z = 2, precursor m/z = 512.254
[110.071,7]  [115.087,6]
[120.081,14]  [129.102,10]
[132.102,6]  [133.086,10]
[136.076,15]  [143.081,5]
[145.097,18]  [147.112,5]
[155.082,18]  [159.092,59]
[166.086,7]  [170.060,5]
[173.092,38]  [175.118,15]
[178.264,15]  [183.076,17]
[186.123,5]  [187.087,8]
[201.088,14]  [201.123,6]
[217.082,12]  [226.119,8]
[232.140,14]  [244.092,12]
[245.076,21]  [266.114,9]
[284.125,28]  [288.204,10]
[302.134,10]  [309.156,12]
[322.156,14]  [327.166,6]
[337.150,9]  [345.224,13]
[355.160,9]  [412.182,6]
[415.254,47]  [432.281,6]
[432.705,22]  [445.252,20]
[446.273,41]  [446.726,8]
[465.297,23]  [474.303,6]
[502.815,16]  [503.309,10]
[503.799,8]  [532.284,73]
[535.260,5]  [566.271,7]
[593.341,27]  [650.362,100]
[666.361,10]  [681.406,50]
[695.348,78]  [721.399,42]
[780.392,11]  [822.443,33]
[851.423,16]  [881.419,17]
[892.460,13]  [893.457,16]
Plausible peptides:
- AAWYSGVNR (secure)
PTMs: none | Molecular formula: C46H66N14O13 | Matched intensity: 26% | Backbone bonds with an ion: 5 of 8 | Protein match: Fatty acyl-CoA reductase 1 (FAR1, Q8WVX9) | Location: 288-296 | Neutral mass: 1022.493 Da | Residues whose order the peaks leave open: G6-N8
Annotation:
[110.071,7](?)  [115.087,6](a2+)
[120.081,14](?)  [129.102,10](?)
[132.102,6](?)  [133.086,10](?)
[136.076,15](Y immonium)  [143.081,5](b2+)
[145.097,18](?)  [147.112,5](?)
[155.082,18](?)  [159.092,59](W immonium)
[166.086,7](?)  [170.060,5](?)
[173.092,38](?)  [175.118,15](y1+)
[178.264,15](?)  [183.076,17](?)
[186.123,5](?)  [187.087,8](?)
[201.088,14](?)  [201.123,6](?)
[217.082,12](?)  [226.119,8](?)
[232.140,14](?)  [244.092,12](?)
[245.076,21](?)  [266.114,9](?)
[284.125,28](?)  [288.204,10](?)
[302.134,10](?)  [309.156,12](?)
[322.156,14](?)  [327.166,6](?)
[337.150,9](?)  [345.224,13](?)
[355.160,9](?)  [412.182,6](?)
[415.254,47](?)  [432.281,6](?)
[432.705,22](y7-NH3++)  [445.252,20](y4+)
[446.273,41](?)  [446.726,8](?)
[465.297,23](?)  [474.303,6](?)
[502.815,16](?)  [503.309,10](?)
[503.799,8](?)  [532.284,73](y5+)
[535.260,5](?)  [566.271,7](?)
[593.341,27](?)  [650.362,100](?)
[666.361,10](?)  [681.406,50](?)
[695.348,78](y6+)  [721.399,42](?)
[780.392,11](?)  [822.443,33](?)
[851.423,16](?)  [881.419,17](y7+)
[892.460,13](?)  [893.457,16](?)
Likely interfering peptide: EATAGFTIGR, 2+, precursor 511.77. Ions: b2+ 201.088, y2+ 232.140, b3+ 302.134, y3+ 345.224, y4+ 446.273, y5+ 593.341, y6+ 650.362, y7+ 721.399, y8+ 822.443

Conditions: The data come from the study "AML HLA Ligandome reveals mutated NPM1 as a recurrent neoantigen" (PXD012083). Material from Homo sapiens was analysed. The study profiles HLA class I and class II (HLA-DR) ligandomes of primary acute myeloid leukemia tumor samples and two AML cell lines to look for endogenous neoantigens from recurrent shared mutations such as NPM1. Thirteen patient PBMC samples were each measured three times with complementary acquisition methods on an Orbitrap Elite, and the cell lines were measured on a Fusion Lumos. Sample conditions: clinical group: acute myeloid leukemia; extract: HLA-bound peptides (immunoprecipitation). No digest: the peptides were measured without adding a protease. MS2 fragmentation method: HCD.